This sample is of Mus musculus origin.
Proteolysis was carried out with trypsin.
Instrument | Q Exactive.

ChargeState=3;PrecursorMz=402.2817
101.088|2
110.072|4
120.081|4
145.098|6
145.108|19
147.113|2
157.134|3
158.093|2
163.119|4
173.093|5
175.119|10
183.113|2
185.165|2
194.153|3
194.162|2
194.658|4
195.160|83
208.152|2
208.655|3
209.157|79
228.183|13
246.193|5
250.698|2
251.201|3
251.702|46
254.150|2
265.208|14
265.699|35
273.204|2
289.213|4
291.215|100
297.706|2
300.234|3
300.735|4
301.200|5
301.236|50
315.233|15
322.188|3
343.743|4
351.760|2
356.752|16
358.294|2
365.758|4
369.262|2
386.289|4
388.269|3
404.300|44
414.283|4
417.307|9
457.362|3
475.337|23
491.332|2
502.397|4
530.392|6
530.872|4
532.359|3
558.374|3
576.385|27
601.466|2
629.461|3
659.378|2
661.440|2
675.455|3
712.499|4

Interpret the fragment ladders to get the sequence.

Taking the precursor at m/z 402.2817 with its charge of 3+, we get a neutral mass of 1203.823 Da.

y series, C-terminal residue first, counted from water plus a proton (19.018):
y1 291.215: +272.197 = K(+144.10)
y2 404.300: +113.085 = L/I
y3 475.337: +71.037 = A
y4 576.385: +101.048 = T
y5 675.455: +99.070 = V
Subtracting the last y ion from MH+: 529.38 = a gap (could be K(+144.10) + L/I, after taking off the terminal +144.10, in either order)

b series | from N-terminus | start H+ (1.007):
b1 417.307: +416.300 = K(+144.10) with the terminal +144.10
b2 530.392: +113.085 = L/I
b3 629.461: +99.069 = V

Matched to [+144.1021]-K[+144.1021]LVTAIK[+144.1021], 1203.828 Da calc. These steps cannot tell L from I.

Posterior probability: 0.99
Fragment assignments: 145.10 internal TA-CO, 145.11 intact tag, 173.09 internal TA, 209.16 b1++, 265.70 b2++, 273.20 y1-H2O, 291.22 y1, 315.23 b3++, 356.75 b4-H2O++, 365.76 b4++, 386.29 y2-H2O, 404.30 y2, 417.31 b1, 475.34 y3, 502.40 a2, 530.39 b2, 558.37 y4-H2O, 576.39 y4, 601.47 a3, 629.46 b3, 675.46 y5, 712.50 b4-H2O